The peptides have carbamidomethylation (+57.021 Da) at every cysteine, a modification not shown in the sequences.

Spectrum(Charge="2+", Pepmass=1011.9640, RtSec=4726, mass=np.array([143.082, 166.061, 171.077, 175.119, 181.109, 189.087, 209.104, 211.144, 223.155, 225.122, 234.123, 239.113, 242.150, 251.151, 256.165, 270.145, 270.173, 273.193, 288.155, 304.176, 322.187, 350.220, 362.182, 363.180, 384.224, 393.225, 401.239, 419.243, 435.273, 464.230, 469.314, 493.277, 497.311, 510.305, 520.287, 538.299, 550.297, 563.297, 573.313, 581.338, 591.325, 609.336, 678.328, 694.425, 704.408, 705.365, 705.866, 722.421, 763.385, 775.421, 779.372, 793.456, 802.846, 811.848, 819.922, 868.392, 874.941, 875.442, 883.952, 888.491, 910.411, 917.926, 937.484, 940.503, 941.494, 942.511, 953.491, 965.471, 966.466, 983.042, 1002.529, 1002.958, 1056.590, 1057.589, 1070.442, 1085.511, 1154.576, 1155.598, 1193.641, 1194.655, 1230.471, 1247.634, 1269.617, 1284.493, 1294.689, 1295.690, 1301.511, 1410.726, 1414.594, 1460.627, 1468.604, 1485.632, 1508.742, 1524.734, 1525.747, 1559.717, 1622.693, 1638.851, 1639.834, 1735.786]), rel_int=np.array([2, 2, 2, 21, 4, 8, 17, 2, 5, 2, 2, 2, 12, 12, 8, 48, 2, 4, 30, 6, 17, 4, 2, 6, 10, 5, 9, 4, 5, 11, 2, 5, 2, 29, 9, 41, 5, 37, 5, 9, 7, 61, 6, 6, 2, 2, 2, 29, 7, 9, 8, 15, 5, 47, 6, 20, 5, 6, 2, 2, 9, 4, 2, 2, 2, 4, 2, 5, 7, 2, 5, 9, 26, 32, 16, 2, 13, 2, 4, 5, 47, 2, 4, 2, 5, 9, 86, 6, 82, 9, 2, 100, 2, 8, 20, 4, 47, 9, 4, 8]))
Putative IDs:
1. STVLHALACCMTDVTGMR - secure, 99%
Elemental formula: C81H139N25O27S4
Monoisotopic mass: 2021.9155 Da
Backbone bonds with an ion: 15 of 17
Taxon: Myxococcus xanthus
Neutral mass: 2021.913 Da
Residues whose order the peaks leave open: S1-T2, G16-M17
Identified fragments:
mz,ion
1485.632,y13
1301.511,y11
1414.594,y12
609.336,b6
270.145,b3-18
811.848,y14^2
1230.471,y10
1622.693,y14
538.299,b5
563.297,y5
288.155,b3
510.305,a5
722.421,b7
175.119,y1
868.392,y15^2
209.104,int. HA
322.187,int. LHA
1070.442,y9
793.456,b8
251.151,int. LH
464.230,y4
1460.627,b13
581.338,a6
910.411,y8
401.239,b4
1002.958,prec-18^2
520.287,b5-18
779.372,y7
256.165,int. ALA
189.087,b2
1735.786,y15
591.325,b6-18
694.425,a7
363.180,y3
678.328,y6
393.225,int. HALA
223.155,int. LH-28
435.273,int. LHAL
802.846,y14-18^2
181.109,int. HA-28
917.926,y16^2
350.220,int. VLH
171.077,b2-18
953.491,b9
704.408,b7-18
1468.604,y13-17
1284.493,y11-17

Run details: The sample derives from Myxococcus xanthus DK 1622. Sample conditions: strain: DK1622 derivative. The peptides result from digestion with trypsin. The mass spectrometer was Q Exactive.